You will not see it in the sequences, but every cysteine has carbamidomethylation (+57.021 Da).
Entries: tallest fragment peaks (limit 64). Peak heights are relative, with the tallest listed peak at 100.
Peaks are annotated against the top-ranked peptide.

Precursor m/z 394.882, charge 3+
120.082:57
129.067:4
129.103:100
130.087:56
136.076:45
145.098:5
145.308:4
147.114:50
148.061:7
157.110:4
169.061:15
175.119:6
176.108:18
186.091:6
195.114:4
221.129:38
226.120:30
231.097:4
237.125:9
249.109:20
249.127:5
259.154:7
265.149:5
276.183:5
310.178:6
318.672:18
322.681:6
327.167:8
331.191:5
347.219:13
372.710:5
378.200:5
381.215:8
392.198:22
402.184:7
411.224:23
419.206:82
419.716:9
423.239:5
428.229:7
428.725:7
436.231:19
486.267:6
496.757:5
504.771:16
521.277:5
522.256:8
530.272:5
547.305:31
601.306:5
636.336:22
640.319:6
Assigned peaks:
- y1+ +K, 147.114
- y2+ +Y, 310.178
- y3+ +T, 411.224
- y5+ +PQ, 636.336
- y5++, 318.672
- b3+ +RFD, 419.206
- b4+ +K, 547.305
- b5++ +P, 322.681
- y1-H2O+, 129.103
- y1-NH3+, 130.087
- y4-H2O+, 521.277
- y4-NH3+, 522.256
- y8-H2O++, 504.771
- b3-NH3+, 402.184
- b4-NH3+, 530.272
- b4-H2O++, 265.149
- b6-NH3++, 378.200
- b7-H2O++, 428.229
- b7-NH3++, 428.725
- a2+, 276.183
- internal-PQ, 226.120
- internal-PQT, 327.167
- immonium F, 120.082
- immonium Y, 136.076
Peptide call: RFDKPQTYK (prob. 99%)
Modified residues: none
Molecular formula: C54H83N15O15
Calculated monoisotopic mass: 1181.6193 Da
Intensity explained: 70%
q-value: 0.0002
Neutral mass: 1181.624 Da
Stretches of unproven order: R1-D3

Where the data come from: The sample originates from Arabidopsis thaliana. Experimental condition: strain: Col-0; genotype: wild type; material: seedlings (cotyledons); treatment: lincomycin; time: 6 days after sowing; extract: soluble protein fraction. The proteins were cleaved with trypsin. Measured on Q Exactive.